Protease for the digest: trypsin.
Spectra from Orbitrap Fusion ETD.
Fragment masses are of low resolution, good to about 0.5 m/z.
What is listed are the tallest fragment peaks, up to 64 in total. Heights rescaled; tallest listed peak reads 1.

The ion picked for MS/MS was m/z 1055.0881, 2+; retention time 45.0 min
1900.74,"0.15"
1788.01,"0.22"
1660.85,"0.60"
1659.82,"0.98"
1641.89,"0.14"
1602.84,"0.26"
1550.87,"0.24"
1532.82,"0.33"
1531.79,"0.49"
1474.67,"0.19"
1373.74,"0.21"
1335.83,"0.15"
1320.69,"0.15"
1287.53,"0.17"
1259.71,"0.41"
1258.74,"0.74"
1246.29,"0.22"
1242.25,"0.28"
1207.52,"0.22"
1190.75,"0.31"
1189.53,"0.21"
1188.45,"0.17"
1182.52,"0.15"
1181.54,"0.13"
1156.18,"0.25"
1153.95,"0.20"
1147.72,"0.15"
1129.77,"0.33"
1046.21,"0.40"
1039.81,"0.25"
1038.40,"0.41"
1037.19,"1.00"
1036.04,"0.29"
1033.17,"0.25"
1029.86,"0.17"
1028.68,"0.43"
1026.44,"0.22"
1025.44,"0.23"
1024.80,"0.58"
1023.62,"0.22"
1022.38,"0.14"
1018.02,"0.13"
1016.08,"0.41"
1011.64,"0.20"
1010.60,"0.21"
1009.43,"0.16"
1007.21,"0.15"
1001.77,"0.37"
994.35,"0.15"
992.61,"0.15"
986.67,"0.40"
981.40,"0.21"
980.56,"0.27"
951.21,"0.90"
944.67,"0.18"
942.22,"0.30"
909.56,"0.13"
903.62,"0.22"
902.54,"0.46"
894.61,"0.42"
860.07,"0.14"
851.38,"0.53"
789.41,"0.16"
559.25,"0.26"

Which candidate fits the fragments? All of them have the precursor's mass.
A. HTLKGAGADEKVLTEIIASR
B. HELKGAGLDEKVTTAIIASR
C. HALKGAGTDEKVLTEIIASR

Option C: HALKGAGTDEKVLTEIIASR.

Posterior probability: 99%
Annotation: 559.25: y5 | 789.41: y7 +TE | 902.54: y8 +L | 1001.77: y9 +V | 1129.77: y10 +K | 1258.74: y11 +E | 1373.74: y12 +D | 1474.67: y13 +T | 1531.79: y14 +G | 1602.84: y15 +A | 1659.82: y16 +G | 1788.01: y17 +K | 894.61: y17 2+ | 951.21: y18 2+ +L | 986.67: y19 2+ +A | 851.38: b9 | 980.56: b10 +E | 1207.52: b12 +KV | 1320.69: b13 +L | 1550.87: b15 +TE | 1641.89: y16-H2O | 1189.53: b12-H2O | 1046.21: p-H2O 2+ | 903.62: y8 isotope | 981.40: b10 isotope | 1259.71: y11 isotope | 1532.82: y14 isotope | 1660.85: y16 isotope